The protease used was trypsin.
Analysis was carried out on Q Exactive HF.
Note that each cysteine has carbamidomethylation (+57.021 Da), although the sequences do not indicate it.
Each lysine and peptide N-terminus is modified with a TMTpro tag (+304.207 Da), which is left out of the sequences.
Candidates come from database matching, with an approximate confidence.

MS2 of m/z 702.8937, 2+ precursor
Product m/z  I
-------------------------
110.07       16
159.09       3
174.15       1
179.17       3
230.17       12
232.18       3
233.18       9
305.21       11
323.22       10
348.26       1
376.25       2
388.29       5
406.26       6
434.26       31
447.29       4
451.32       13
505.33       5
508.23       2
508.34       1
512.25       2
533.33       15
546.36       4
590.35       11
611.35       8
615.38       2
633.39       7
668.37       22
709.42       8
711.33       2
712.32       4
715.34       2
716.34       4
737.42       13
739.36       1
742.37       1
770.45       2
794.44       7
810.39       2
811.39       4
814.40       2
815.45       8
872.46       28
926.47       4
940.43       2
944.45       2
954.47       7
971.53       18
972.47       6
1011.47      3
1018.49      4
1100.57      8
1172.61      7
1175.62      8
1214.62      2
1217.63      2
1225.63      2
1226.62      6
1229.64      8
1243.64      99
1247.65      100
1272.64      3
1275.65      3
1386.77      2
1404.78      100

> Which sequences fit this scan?
EVGFGCK (high)

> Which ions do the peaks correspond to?
- intact tag, 305.21
- a1, 406.26
- b1, 434.26
- y1, 451.32
- a2, 505.33
- b2, 533.33
- b3, 590.35
- y2, 611.35
- y3, 668.37
- a4, 709.42
- b4, 737.42
- b5, 794.44
- y4, 815.45
- y5, 872.46
- a6, 926.47
- b6, 954.47
- y6, 971.53
- precursor, 1404.78

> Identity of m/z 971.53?
m/z 971.53: y6, the last 6 residues (VGFGCK), charge 1+.

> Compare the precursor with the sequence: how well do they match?
The theoretical m/z is 702.8937, which gives an error of 0.0 ppm.

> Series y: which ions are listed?
y1, y2, y3, y4, y5 and y6.

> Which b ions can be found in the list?
b1, b2, b3, b4, b5 and b6.